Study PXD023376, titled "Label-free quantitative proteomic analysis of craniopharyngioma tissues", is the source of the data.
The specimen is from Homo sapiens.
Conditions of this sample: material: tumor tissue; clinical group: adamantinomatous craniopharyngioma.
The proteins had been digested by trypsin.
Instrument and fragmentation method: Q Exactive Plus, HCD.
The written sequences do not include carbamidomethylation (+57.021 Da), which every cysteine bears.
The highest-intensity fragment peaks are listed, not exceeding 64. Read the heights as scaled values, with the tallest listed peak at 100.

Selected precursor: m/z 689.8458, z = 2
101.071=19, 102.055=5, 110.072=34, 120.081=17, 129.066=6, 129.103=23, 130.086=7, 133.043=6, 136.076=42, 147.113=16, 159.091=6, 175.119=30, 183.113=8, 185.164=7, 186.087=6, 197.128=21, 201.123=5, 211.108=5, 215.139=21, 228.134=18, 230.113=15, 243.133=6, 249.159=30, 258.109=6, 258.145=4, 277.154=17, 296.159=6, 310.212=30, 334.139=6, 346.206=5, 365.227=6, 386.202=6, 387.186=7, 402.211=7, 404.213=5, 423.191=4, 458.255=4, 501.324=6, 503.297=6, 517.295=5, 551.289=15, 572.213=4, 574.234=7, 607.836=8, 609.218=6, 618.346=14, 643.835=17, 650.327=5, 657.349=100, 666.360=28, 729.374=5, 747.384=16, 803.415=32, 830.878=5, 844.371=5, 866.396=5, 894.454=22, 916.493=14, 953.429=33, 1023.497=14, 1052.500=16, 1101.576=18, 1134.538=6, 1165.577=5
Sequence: LNQEFETLQEK
Match confidence: 0.99
Modified residues: none | Molecular formula: C60H95N15O22 | Mass error: -0.4 ppm | Matched intensity: 24% | Protein match: Laminin subunit alpha-3 (LAMA3, Q16787) | Protein's organism: Homo sapiens | Neutral mass: 1377.677 Da
What each peak is: 147.113 -> y1+; 404.213 -> y3+; 517.295 -> y4+; 618.346 -> y5+; 747.384 -> y6+; 894.454 -> y7+; 1023.497 -> y8+; 228.134 -> b2+; 129.103 -> y1-H2O+; 130.086 -> y1-NH3+; 258.145 -> y2-H2O+; 386.202 -> y3-H2O+; 387.186 -> y3-NH3+; 729.374 -> y6-H2O+; 1134.538 -> y9-NH3+; 211.108 -> b2-NH3+; 101.071 -> imm Q; 102.055 -> imm E; 120.081 -> imm F